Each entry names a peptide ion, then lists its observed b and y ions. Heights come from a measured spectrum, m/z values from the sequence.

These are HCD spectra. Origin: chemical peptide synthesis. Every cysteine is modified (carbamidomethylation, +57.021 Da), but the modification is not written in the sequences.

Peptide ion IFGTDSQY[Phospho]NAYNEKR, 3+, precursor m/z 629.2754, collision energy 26
[175.1190, 3.0] y(1);
[261.1598, 12.0] b(2);
[303.2139, 2.0] y(2);
[318.1812, 2.0] b(3);
[546.2994, 2.0] y(4);
[676.7852, 10.0] y(10)++;
[709.3628, 2.0] y(5);
[734.2986, 9.0] y(11)++;
[784.8225, 7.0] y(12)++;
[813.3332, 100.0] y(13)++;
[886.8674, 43.0] y(14)++;
[894.4428, 2.0] y(7);
[1137.4724, 2.0] y(8)

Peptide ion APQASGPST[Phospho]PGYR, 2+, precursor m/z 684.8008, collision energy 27
[169.0972, 10.0] b(2);
[175.1190, 8.0] y(1);
[297.1557, 25.0] b(3);
[338.1823, 6.0] y(2);
[368.1928, 33.0] b(4);
[429.1813, 9.0] y(7)++;
[455.2249, 17.0] b(5);
[492.2565, 100.0] y(4);
[512.2463, 10.0] b(6);
[600.7559, 8.0] y(11)++;
[649.2823, 64.0] y(12)++;
[857.3553, 26.0] y(7);
[914.3768, 42.0] y(8);
[1001.4088, 50.0] y(9);
[1072.4459, 36.0] y(10)

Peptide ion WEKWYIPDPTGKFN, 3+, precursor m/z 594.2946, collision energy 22
[133.0608, 2.0] y(1);
[316.1292, 3.0] b(2);
[332.1767, 32.0] y(6)++;
[397.1870, 3.0] b(5)++;
[438.2165, 100.0] y(8)++;
[444.2242, 1.0] b(3);
[453.7291, 14.0] b(6)++;
[465.2456, 3.0] y(4);
[494.7585, 4.0] y(9)++;
[502.2554, 2.0] b(7)++;
[559.7689, 10.0] b(8)++;
[566.2933, 4.0] y(5);
[630.3035, 1.0] b(4);
[663.3461, 34.0] y(6);
[733.3774, 6.0] y(12)++;
[778.3730, 6.0] y(7);
[793.3668, 14.0] b(5);
[797.8986, 2.0] y(13)++;
[875.4258, 29.0] y(8);
[906.4509, 40.0] b(6);
[1118.5305, 5.0] b(8)

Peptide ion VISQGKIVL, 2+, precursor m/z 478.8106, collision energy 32
[132.1019, 30.6] y(1);
[213.1598, 64.7] b(2);
[231.1703, 12.9] y(2);
[300.1918, 4.7] b(3);
[363.7291, 2.4] b(7)++;
[372.7343, 4.7] y(7)++;
[428.2504, 2.4] b(4);
[472.3493, 5.9] y(4);
[485.2718, 4.7] b(5);
[529.3708, 29.4] y(5);
[613.3668, 100.0] b(6);
[657.4294, 7.1] y(6);
[726.4509, 56.5] b(7);
[744.4614, 80.0] y(7);
[825.5193, 7.1] b(8);
[857.5455, 5.9] y(8)

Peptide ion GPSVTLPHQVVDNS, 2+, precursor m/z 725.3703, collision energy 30
[106.0499, 6.0] y(1);
[155.0815, 32.0] b(2);
[220.0928, 23.0] y(2);
[242.1135, 38.0] b(3);
[341.1819, 10.0] b(4);
[442.2296, 15.0] b(5);
[459.2456, 8.0] b(9)++;
[508.7798, 10.0] b(10)++;
[555.3137, 19.0] b(6);
[789.4254, 13.0] b(8);
[798.3741, 28.0] y(7);
[895.4268, 100.0] y(8);
[917.4839, 11.0] b(9);
[1008.5109, 25.0] y(9);
[1016.5524, 27.0] b(10);
[1109.5586, 65.0] y(10);
[1115.6207, 40.0] b(11);
[1208.6270, 10.0] y(11);
[1230.6477, 14.0] b(12);
[1295.6591, 18.0] y(12)

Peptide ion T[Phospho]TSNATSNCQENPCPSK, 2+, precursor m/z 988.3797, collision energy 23
[147.1128, 7.0] y(1);
[331.1976, 69.0] y(3);
[491.2282, 12.0] y(4);
[555.1810, 20.0] b(5);
[588.2810, 100.0] y(5);
[702.3239, 53.0] y(6);
[803.8328, 33.0] y(14)++;
[831.3665, 22.0] y(7);
[847.3489, 58.0] y(15)++;
[897.8727, 12.0] y(16)++;
[959.4251, 16.0] y(8);
[1119.4558, 31.0] y(9);
[1233.4987, 25.0] y(10);
[1320.5308, 56.0] y(11);
[1388.4784, 18.0] b(12);
[1421.5784, 44.0] y(12);
[1492.6155, 10.0] y(13)

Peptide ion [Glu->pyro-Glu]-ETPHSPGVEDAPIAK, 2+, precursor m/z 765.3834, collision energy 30
[147.1128, 14.0] y(1);
[218.1499, 33.0] y(2);
[428.2867, 39.0] y(4);
[447.1987, 48.0] b(4);
[499.3239, 33.0] y(5);
[516.2251, 14.0] b(10)++;
[534.2307, 75.0] b(5);
[551.7437, 7.0] b(11)++;
[614.3508, 5.0] y(6);
[631.2834, 3.0] b(6);
[659.3435, 21.0] y(13)++;
[688.3049, 3.0] b(7);
[743.3934, 10.0] y(7);
[787.3734, 9.0] b(8);
[899.4833, 6.0] y(9);
[916.4159, 5.0] b(9);
[996.5360, 100.0] y(10);
[1031.4429, 28.0] b(10);
[1083.5681, 28.0] y(11);
[1102.4800, 44.0] b(11);
[1199.5327, 3.0] b(12);
[1220.6270, 3.0] y(12);
[1312.6168, 8.0] b(13);
[1383.6539, 8.0] b(14)

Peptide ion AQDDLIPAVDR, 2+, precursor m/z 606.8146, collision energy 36
[175.1190, 24.0] y(1);
[200.1030, 20.0] b(2);
[290.1459, 3.0] y(2);
[315.1299, 6.0] b(3);
[389.2143, 2.0] y(3);
[430.1569, 7.0] b(4);
[460.2514, 3.0] y(4);
[543.2409, 4.0] b(5);
[557.3042, 100.0] y(5);
[670.3882, 23.0] y(6);
[783.4723, 19.0] y(7);
[898.4993, 14.0] y(8);
[1013.5262, 37.0] y(9)

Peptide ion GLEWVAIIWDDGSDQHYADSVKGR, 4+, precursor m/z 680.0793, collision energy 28
[171.1128, 21.0] b(2);
[175.1190, 5.0] y(1);
[232.1404, 3.0] y(2);
[273.6715, 2.0] y(5)++;
[300.1554, 12.0] b(3);
[360.2354, 3.0] y(3);
[448.2352, 3.0] y(8)++;
[454.8847, 13.0] y(12)+++;
[473.8919, 2.0] y(13)+++;
[486.2347, 14.0] b(4);
[516.7647, 3.0] y(9)++;
[546.3358, 8.0] y(5);
[550.5765, 2.0] y(15)+++;
[580.7940, 5.0] y(10)++;
[585.3031, 9.0] b(5);
[612.6030, 17.0] y(16)+++;
[638.3074, 6.0] y(11)++;
[650.2977, 17.0] y(17)+++;
[656.3402, 10.0] b(6);
[661.3628, 6.0] y(6);
[681.8235, 100.0] y(12)++;
[687.9923, 17.0] y(18)+++;
[710.3342, 63.0] y(13)++;
[711.6714, 45.0] y(19)+++;
[732.3999, 6.0] y(7);
[744.6942, 13.0] y(20)+++;
[767.8477, 26.0] y(14)++;
[806.7206, 4.0] y(21)+++;
[825.3611, 17.0] y(15)++;
[882.5084, 8.0] b(8);
[895.4632, 5.0] y(8);
[918.4008, 100.0] y(16)++;
[974.9428, 44.0] y(17)++;
[1031.4849, 8.0] y(18)++;
[1067.0034, 16.0] y(19)++;
[1068.5876, 9.0] b(9);
[1116.5376, 2.0] y(20)++;
[1160.5807, 3.0] y(10);
[1183.6146, 8.0] b(10);
[1298.6416, 2.0] b(11)